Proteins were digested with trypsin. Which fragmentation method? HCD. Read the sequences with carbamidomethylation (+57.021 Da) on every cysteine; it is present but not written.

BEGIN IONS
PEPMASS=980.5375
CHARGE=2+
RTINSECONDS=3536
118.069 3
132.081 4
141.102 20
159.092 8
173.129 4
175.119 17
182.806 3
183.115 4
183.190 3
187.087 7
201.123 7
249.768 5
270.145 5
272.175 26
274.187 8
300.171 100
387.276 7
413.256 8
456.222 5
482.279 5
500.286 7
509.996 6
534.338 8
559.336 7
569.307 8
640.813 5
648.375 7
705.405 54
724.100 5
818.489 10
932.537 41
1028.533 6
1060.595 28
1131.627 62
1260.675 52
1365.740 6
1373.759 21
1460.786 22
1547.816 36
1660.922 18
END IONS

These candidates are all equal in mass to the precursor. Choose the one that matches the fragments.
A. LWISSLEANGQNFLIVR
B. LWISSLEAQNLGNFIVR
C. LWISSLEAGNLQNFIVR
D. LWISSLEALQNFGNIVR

B
Count of matched b and y ions: 13 for A, 19 for B, 15 for C and 14 for D.

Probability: 0.99
Ions assigned: y1 = 175.119, y2 = 274.187, y3 = 387.276, y4 = 534.338, y5 = 648.375, y6 = 705.405, y7 = 818.489, y8 = 932.537, y9 = 1060.595, y10 = 1131.627, y11 = 1260.675, y12 = 1373.759, y13 = 1460.786, y14 = 1547.816, y15 = 1660.922, b2 = 300.171, b3 = 413.256, b4 = 500.286, b9 = 1028.533, b4-18 = 482.279, b5-18 = 569.307, a2 = 272.175, int(IS-28) = 173.129, int(IS-18) = 183.115, int(IS) = 201.123, imm W = 159.092